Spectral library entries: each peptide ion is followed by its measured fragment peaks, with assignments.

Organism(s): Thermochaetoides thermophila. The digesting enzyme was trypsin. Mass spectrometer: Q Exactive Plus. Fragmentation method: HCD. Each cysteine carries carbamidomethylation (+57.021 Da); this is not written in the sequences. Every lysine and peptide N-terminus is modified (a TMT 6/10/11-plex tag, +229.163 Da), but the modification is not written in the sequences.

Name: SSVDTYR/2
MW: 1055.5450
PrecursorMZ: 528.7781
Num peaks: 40
110.0709 7
120.0803 6
133.0425 7
136.0752 22 Imm-Y
158.0920 9 y1-NH3
173.4683 11
175.1184 36 y1
230.1694 18 intact tag
237.1230 4
252.6469 6
317.2006 5 b1
321.1547 10 y2-NH3
338.1808 6 y2
367.2274 17
383.6938 28
395.2036 5
404.2327 6 b2
434.2162 4
439.2284 75 y3
448.2158 9
503.3010 9 b3
504.2862 14
506.7659 11
507.8143 73
519.7738 11 p-H2O^2
520.8043 22
617.3231 5
618.3279 100 b4
655.3981 5
691.3830 4 a5
701.3665 11 b5-H2O
719.3760 39 b5
740.3569 7 y6
766.3816 5
827.3860 12
854.4441 7 a6
881.4034 5
882.4301 13 b6
898.4244 17
899.4229 53
Est. probability: 99%

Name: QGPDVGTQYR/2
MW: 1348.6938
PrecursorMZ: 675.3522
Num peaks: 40
136.0753 7 Imm-Y
158.0919 9 y1-NH3
173.1493 5
173.4702 4
175.1184 23 y1
206.0919 4
230.1695 35 intact tag
321.1545 12 y2-NH3
330.2326 21 a1
338.1808 5 y2
358.2276 42 b1
415.2488 16 b2
442.2442 4
555.3435 4
624.3088 10 y5
626.3258 4
627.3284 88 b4
653.3395 9
666.3468 14 p-H2O^2
666.8428 31 p-NH3^2
723.3768 100 y6
726.3970 20 b5
783.4177 16 b6
856.4733 4 a7
866.4556 7 b7-H2O
884.4662 14 b7
935.4554 17 y8
975.4532 4 y9-NH3
992.4775 63 y9
994.5121 5 b8-H2O
1012.5241 20 b8
1103.5109 9
1120.5356 14
1174.5504 5
1175.5715 10
1177.5568 9
1191.5720 17
1192.5713 48
1194.5813 39
1195.5803 69
Est. probability: 99%

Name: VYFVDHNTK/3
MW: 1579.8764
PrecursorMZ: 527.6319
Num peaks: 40
110.0710 68 Imm-H
120.0805 10 Imm-F
149.5446 7
149.5505 7
149.5580 18
175.1184 15
211.6330 12
230.1695 36 intact tag
248.1800 25
329.2376 12 b1
364.7147 19 y4^2
376.2745 49 y1
422.2592 14
447.3108 15
477.3219 47 y2
481.7680 7
485.2489 14
492.3007 23 b2
495.7643 16 b6^2
512.6151 10
515.9525 9
521.6276 23 p-H2O^3
521.9568 26 p-NH3^3
552.7855 14 b7^2
558.3074 15
560.3948 12
574.3384 14 y3-NH3
591.3647 65 y3
594.3419 8
639.3685 43 b3
650.7269 10
712.3802 8
712.8809 10
728.4224 9 y4
738.4378 18 b4
831.4924 10
843.4514 9 y5
853.4638 100 b5
867.5234 8
1014.6349 14
Est. probability: 99%

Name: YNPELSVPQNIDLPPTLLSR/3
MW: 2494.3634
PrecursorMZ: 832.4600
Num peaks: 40
110.0709 10
120.0804 17
136.0753 9 Imm-Y
173.4668 33
175.1187 10 y1
226.1180 30 PQ internal
230.1695 29 intact tag
248.1801 15
340.1603 27 PQN internal
376.2744 31
392.2419 9 y7^2
453.2443 8 PQNI internal
458.2418 7
477.3225 8
507.2749 32 b2
568.2711 20 PQNID internal
611.2676 7
679.8817 6
686.4192 11 y6
688.3807 15
707.3737 6
733.3707 28 b4
745.4293 6
766.4466 8 y7-NH3
783.4706 100 y7
846.4513 19 b5
896.5545 37 y8
912.5469 6
913.0416 8
915.4668 39 b6-H2O
933.4863 56 b6
1004.5599 13 a7
1011.5820 52 y9
1014.5436 31 b7-H2O
1027.5348 7
1032.5549 44 b7
1062.6024 11
1124.6635 12 y10
1238.7064 20 y11
1463.8167 27 y13
Est. probability: 99%

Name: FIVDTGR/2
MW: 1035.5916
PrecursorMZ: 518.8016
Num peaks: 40
110.0711 5
112.0867 4 Imm-R-NH3
136.0754 4
149.5540 4
158.0921 10 y1-NH3
167.0552 4
175.1186 21 y1
215.1133 6 y2-NH3
230.1697 26 intact tag
248.1803 5
289.1610 4
299.0609 15
316.1605 5 y3-NH3
333.1872 100 y3
349.2426 5 a1
376.2748 11
377.2377 18 b1
447.3118 4
448.2142 9 y4
462.3270 3 a2
490.3218 22 b2
496.7878 5
509.7965 3 p-H2O^2
547.2825 6 y5
566.3234 5
588.2809 4
589.3902 16 b3
660.3661 10 y6
698.8939 4
699.8982 6
700.3975 9
703.4139 4
704.4172 84 b4
776.4128 4
805.4656 7 b5
807.4341 8
862.4893 5 b6
878.4731 7
879.4724 29
880.4745 31
Est. probability: 99%

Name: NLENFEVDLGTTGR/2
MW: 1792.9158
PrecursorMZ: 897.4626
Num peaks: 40
120.0805 5 Imm-F
158.0918 5 y1-NH3
173.4646 7
175.1185 13 y1
230.1696 38 intact tag
232.1399 5 y2
248.1801 9
316.1606 5 y3-NH3
316.2168 6 a1
344.2121 35 b1
429.3014 11 a2
457.2959 16 b2
491.2552 8 y5
586.3380 28 b3
604.3401 100 y6
700.3818 23 b4
719.3678 9 y7
778.3934 6
818.4359 16 y8
819.4498 9 a5
844.4296 5
847.4522 14 b5
866.9442 7
875.4523 15
888.4570 22 p-H2O^2
888.9534 56 p-NH3^2
891.4758 5
947.4782 11 y9
976.4920 28 b6
1075.5604 12 b7
1094.5468 12 y10
1173.5576 8 b8-NH3
1190.5864 64 b8
1208.5876 19 y11
1303.6730 6 b9
1337.6322 16 y12
1450.7180 10 y13
1564.7614 5
1636.7963 10
1639.8036 10
Est. probability: 99%